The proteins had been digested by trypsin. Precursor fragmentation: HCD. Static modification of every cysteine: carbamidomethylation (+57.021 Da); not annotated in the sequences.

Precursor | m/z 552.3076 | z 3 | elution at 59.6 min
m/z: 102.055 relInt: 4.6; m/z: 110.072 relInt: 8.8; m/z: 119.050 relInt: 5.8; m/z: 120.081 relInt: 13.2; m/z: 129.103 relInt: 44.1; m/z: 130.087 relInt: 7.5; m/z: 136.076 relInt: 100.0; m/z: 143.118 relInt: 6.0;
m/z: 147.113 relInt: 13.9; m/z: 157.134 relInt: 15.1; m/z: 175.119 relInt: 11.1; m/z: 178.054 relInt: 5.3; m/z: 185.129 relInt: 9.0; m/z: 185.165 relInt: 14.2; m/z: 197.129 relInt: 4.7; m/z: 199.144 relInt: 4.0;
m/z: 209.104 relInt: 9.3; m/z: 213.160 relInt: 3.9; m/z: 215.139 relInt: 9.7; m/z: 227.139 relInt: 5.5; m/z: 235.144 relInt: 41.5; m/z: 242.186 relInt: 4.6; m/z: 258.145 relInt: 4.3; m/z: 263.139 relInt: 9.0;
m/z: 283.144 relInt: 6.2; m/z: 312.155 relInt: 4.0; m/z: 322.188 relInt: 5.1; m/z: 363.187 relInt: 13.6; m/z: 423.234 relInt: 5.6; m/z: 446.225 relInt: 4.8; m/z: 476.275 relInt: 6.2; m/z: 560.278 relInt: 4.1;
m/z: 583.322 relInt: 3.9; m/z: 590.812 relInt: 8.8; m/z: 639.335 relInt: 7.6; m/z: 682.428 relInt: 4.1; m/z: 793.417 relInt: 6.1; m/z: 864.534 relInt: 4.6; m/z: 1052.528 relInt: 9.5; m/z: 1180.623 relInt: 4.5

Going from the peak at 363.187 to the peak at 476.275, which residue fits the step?
Spacing 113.088 -> leucine or isoleucine (L/I), residue mass 113.084.

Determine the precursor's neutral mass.
1653.901 Da, where the mass equals 3 times (m/z − 1.00728).

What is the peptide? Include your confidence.
YVVLKGDQLYISEK (confident, 99%)

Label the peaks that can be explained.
[(102.055, "Imm-E"), (129.103, "y1-H2O"), (130.087, "y1-NH3"), (136.076, "Imm-Y"), (147.113, "y1"), (185.165, "internal VL-CO"), (199.144, "internal VV"), (213.160, "internal VL"), (235.144, "a2"), (242.186, "internal LK"), (258.145, "y2-H2O"), (263.139, "b2"), (363.187, "y3"), (476.275, "y4"), (590.812, "y10++"), (639.335, "y5"), (1052.528, "y9"), (1180.623, "y10")]

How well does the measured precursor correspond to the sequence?
The deviation from the calculated m/z of 552.3065 is +1.9 ppm.

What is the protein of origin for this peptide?
Pleckstrin homology domain-containing family O member 1 (PLEKHO1, Q53GL0), residues 45 to 58.

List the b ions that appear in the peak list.
b2.